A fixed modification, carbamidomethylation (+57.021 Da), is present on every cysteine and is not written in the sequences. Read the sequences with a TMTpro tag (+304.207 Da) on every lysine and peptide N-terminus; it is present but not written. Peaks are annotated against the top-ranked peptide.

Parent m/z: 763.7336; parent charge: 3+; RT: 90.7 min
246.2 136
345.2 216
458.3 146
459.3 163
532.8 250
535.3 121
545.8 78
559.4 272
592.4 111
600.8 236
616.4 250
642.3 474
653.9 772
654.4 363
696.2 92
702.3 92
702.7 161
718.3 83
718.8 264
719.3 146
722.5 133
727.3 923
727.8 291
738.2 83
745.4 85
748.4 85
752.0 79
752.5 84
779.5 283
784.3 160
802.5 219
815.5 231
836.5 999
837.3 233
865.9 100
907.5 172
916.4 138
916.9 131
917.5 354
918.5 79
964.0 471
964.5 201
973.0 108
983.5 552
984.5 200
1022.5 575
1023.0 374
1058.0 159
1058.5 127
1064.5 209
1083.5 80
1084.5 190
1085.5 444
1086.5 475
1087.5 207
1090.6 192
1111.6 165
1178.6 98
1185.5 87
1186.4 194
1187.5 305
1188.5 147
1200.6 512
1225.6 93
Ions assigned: 246.2 [y2 +AR], 345.2 [y3 +V], 458.3 [y4 +L], 559.4 [y5 +T], 722.5 [y6 +Y], 779.5 [y7 +G], 836.5 [y8 +G], 983.5 [y9 +F], 1111.6 [y10 +Q], 1225.6 [y11 +N], 535.3 [b2 +TE], 592.4 [b3 +G], 802.5 [b5 +PL], 917.5 [b6 +D], 1064.5 [b7 +F], 1178.6 [b8 +N], 653.9 [b9++ +Q], 727.3 [b10++ +F], 865.9 [b13++ +GGY], 916.4 [b14++ +T], 973.0 [b15++ +L], 1022.5 [b16++ +V], 1058.0 [b17++ +A], 718.3 [b10-H2O++], 907.5 [b14-H2O++], 964.0 [b15-H2O++], 837.3 [y8 isotope], 918.5 [b6 isotope], 984.5 [y9 isotope]
Interpretation: TEGPLDFNQFGGYTLVAR
Match confidence: secure, 99%
Formula: C98[13C]7H158N24[15N]2O31
Theoretical neutral mass: 2288.1762 Da
Error: +1.2 ppm
Intensity explained: 53%
Cleavages seen: 15 of 17
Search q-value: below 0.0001
Protein: Putative large secreted protein (KY5_1825, A0A291Q5T2)
Species: Streptomyces formicae
Order taken from the database: T1-E2, P4-L5

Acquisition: Sample species: Streptomyces formicae. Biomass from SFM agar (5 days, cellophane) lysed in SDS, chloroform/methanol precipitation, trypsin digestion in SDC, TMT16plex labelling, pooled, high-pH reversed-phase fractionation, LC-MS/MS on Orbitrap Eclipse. Recorded for this sample: material: whole-cell biomass; medium: SFM agar; time: 5 days growth. Proteins were cut into peptides with trypsin. Spectra were acquired by CID fragmentation; the instrument was Orbitrap Eclipse. Fragment m/z values are accurate only to about 0.5.